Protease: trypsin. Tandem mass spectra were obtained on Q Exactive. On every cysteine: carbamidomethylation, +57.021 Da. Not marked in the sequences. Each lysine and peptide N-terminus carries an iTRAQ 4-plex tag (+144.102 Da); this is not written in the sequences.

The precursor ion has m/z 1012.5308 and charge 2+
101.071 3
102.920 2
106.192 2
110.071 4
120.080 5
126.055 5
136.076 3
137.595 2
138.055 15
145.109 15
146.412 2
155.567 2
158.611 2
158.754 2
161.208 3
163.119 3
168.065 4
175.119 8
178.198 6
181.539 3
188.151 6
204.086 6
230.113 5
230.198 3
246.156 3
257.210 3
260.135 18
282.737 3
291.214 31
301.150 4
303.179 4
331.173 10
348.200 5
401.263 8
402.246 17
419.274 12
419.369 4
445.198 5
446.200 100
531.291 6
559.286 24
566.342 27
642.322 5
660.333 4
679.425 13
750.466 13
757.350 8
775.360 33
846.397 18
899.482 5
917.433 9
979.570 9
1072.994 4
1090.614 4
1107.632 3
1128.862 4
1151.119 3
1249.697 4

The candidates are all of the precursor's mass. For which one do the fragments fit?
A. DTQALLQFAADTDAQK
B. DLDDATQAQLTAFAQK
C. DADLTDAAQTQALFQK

It's C: DADLTDAAQTQALFQK.

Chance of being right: 99%
Fragment annotation: 446.20 -> b(3), 775.36 -> b(6), 291.21 -> y(1), 566.34 -> y(3), 559.29 -> b(4), 846.40 -> b(7), 260.14 -> b(1), 402.25 -> y(2)-NH3, 145.11 -> cleaved tag, 750.47 -> y(5), 679.43 -> y(4), 419.27 -> y(2), 331.17 -> b(2), 979.57 -> y(7), 917.43 -> b(8), 757.35 -> b(6)-H2O, 401.26 -> y(2)-H2O, 531.29 -> a(4), 230.11 -> internal QT, 120.08 -> F immonium, 642.32 -> b(5)-H2O, 301.15 -> internal AQT, 1249.70 -> y(10), 660.33 -> b(5), 303.18 -> a(2), 1107.63 -> y(8), 101.07 -> Q immonium